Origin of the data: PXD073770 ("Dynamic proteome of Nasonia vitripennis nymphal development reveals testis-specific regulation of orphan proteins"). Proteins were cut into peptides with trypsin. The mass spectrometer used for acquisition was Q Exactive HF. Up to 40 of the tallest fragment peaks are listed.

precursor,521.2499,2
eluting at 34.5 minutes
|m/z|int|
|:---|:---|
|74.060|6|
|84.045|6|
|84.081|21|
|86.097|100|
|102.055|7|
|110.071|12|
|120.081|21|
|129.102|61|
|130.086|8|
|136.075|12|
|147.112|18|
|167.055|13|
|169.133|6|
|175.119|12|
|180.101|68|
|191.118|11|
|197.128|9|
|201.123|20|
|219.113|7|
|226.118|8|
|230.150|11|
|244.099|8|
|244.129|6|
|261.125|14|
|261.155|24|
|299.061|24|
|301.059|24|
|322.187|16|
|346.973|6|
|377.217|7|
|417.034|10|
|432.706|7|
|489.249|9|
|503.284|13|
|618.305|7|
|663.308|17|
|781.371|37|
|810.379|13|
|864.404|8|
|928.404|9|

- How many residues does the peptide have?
  A total of 8 residues.

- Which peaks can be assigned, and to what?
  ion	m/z
E-H2O immonium	84.05
K-NH3 immonium	84.08
L/I immonium	86.10
E immonium	102.06
y1-H2O	129.10
y1-NH3	130.09
Y immonium	136.08
y1	147.11
b2-CH4SO	197.13
y2-NH3	244.13
b2	261.13
y2	261.16
parent-CH4SO++	489.25
y4	503.28
y5	618.31
y6	781.37
y7-CH4SO	864.40
y7	928.40

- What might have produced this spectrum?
  IM(+15.99)YDLENK (99%)

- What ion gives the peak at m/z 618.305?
  Identity of m/z 618.305: y5 - the last 5 residues (DLENK), charge 1+.

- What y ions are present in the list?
  y1, y2, y4, y5, y6 and y7.

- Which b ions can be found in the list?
  b2.